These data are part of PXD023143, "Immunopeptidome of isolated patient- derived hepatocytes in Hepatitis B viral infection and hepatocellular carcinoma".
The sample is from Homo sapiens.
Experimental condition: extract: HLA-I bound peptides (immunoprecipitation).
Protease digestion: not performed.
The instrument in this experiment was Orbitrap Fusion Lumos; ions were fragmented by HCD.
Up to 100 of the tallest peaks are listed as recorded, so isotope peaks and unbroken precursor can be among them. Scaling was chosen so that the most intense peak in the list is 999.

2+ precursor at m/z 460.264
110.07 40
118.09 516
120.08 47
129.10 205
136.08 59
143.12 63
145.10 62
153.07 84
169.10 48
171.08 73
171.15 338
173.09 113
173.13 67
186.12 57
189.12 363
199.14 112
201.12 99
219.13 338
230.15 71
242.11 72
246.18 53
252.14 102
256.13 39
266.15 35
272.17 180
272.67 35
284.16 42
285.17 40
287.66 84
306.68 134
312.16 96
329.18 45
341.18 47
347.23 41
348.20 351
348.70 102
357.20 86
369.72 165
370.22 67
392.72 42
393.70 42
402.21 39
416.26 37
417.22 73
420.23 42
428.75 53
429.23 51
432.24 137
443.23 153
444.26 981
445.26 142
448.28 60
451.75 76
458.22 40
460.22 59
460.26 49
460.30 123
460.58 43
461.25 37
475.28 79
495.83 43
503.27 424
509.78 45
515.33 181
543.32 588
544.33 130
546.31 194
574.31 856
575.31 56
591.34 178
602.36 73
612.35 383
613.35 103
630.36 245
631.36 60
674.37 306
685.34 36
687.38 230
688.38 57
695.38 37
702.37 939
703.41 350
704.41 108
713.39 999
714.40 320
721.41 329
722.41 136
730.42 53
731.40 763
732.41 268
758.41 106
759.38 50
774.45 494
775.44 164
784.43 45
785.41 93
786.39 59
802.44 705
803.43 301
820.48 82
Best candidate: RSTVVSTAV
Confidence in the match: confident, 99%
Modifications: none
Formula: C38H70N12O14
Share of listed intensity explained: 48%
Protein: Xanthine dehydrogenase/oxidase (XDH, P47989)
Protein positions: 805-813
Organism: Homo sapiens
Measured neutral mass: 918.513 Da
Order not fixed by the main ion series: R1-V4
Peak assignments: [(118.09, "y1"), (189.12, "y2"), (444.26, "b4"), (543.32, "b5"), (272.17, "b5++"), (630.36, "b6"), (731.40, "b7"), (802.44, "b8"), (612.35, "b6-H2O"), (306.68, "b6-H2O++"), (713.39, "b7-H2O"), (357.20, "b7-H2O++"), (784.43, "b8-H2O"), (392.72, "b8-H2O++"), (416.26, "a4"), (515.33, "a5"), (602.36, "a6"), (703.41, "a7"), (774.45, "a8"), (272.67, "b5++ isotope"), (445.26, "b4 isotope"), (544.33, "b5 isotope"), (613.35, "b6-H2O isotope"), (631.36, "b6 isotope"), (704.41, "a7 isotope"), (714.40, "b7-H2O isotope"), (732.41, "b7 isotope")]
Likely co-fragmented peptide: RQFAAQTV, 2+, precursor 460.75. Ions: y2 219.13, b2 285.17, b3 432.24, b4 503.27, b5 574.31, b6 702.37